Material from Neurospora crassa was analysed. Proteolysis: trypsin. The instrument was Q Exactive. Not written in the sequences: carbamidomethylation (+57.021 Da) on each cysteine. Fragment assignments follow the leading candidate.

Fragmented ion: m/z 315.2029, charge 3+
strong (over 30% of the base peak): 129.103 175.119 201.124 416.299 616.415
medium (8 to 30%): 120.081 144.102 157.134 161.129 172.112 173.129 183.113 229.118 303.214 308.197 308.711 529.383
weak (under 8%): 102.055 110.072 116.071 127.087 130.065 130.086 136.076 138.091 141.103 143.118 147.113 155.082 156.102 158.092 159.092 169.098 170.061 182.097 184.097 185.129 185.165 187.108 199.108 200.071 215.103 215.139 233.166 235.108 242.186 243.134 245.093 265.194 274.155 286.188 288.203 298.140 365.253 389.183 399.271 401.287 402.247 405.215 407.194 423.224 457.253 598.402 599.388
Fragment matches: y5 at 616.42, y1 at 175.12, y3 at 416.30, y4 at 529.38, y2 at 303.21, y5^2 at 308.71, y2-NH3 at 286.19, y3-NH3 at 399.27, y1-NH3 at 158.09, a2 at 187.11, y4^2 at 265.19, y5-NH3 at 599.39, y5-H2O at 598.40, y6^2 at 365.25, b2 at 215.10
Peptide: VDLSILKR
Chance of being right: 0.99
Modified residues: none
Elemental formula: C42H78N12O12
Calculated mass: 942.5862 Da
Error: +0.7 ppm
Intensity explained: 33%
Bonds covered: 6 of 7
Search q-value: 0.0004
Protein: C-1-tetrahydrofolate synthase, cytoplasmic (NCU03877, V5IKQ3)
Order not fixed by the main ion series: V1-D2